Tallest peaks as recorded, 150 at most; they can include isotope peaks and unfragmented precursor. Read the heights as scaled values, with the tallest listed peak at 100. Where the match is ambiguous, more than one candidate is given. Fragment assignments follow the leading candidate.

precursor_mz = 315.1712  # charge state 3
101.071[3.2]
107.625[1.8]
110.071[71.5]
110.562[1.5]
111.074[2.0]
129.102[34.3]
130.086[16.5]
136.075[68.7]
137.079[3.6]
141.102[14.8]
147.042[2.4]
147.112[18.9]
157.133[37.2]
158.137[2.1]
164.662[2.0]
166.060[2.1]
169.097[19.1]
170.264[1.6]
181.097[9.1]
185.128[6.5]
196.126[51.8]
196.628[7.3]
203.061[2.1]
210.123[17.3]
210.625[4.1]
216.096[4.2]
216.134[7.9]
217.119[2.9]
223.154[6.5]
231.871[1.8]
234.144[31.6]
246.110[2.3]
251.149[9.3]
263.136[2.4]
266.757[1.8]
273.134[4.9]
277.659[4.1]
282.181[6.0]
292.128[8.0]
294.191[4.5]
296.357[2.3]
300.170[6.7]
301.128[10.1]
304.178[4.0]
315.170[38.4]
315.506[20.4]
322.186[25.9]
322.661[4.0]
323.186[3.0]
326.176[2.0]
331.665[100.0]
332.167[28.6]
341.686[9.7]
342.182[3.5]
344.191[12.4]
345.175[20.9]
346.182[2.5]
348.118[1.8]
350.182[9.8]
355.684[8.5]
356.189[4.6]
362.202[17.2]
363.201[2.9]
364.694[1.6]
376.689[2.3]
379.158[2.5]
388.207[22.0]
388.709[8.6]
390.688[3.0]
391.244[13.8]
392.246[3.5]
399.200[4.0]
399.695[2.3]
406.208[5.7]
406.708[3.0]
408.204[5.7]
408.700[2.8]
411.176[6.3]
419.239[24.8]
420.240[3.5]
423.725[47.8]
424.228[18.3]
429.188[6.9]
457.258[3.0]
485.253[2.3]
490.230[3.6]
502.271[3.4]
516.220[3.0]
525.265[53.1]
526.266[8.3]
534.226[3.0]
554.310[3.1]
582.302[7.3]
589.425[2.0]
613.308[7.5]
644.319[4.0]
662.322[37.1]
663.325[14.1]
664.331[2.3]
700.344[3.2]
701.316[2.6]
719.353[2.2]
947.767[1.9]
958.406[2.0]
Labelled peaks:
Imm-Q	101.071
Imm-H	110.071
Imm-H M+1	111.074
y1-H2O	129.102
y1-NH3	130.086
Imm-Y	136.075
Imm-Y M+1	137.079
a2	141.102
y1	147.112
int AL-CO	157.133
int AL-CO M+1	158.137
b2	169.097
int AL	185.128
b4²⁺	210.123
b4²⁺ M+1	210.625
int QS	216.096
y2-H2O	216.134
y2-NH3	217.119
int LH-CO	223.154
y2	234.144
int LH	251.149
y4²⁺	263.136
int HY-CO	273.134
b3	282.181
int YQ	292.128
int HY	301.128
p³⁺	315.170
p³⁺ M+1	315.506
int ALH	322.186
y5-H2O²⁺	322.661
y5²⁺	331.665
y5²⁺ M+1	332.167
y3-H2O	344.191
y3-NH3	345.175
y3-NH3 M+1	346.182
b6²⁺	355.684
y3	362.202
int YQS	379.158
y6²⁺	388.207
y6²⁺ M+1	388.709
b7-NH3²⁺	390.688
a4	391.244
a4 M+1	392.246
b7²⁺	399.200
b4	419.239
b4 M+1	420.240
y7²⁺	423.725
y7²⁺ M+1	424.228
int HYQ	429.188
int ALHY	485.253
int HYQS	516.220
y4	525.265
y4 M+1	526.266
a5	554.310
b5	582.302
y5-H2O	644.319
y5	662.322
y5 M+1	663.325
y5 M+2	664.331
First choice: PALHYQSK (high, 99%)
Mods: none | Chemical formula: C43H66N12O12 | Theoretical neutral mass: 942.4923 Da | Backbone bonds with an ion: 7 of 7 | Protein's organism: Homo sapiens | Neutral mass: 942.492 Da

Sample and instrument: The sample was sourced from Homo sapiens. The proteins had been digested by trypsin. Peptide fragmentation: HCD.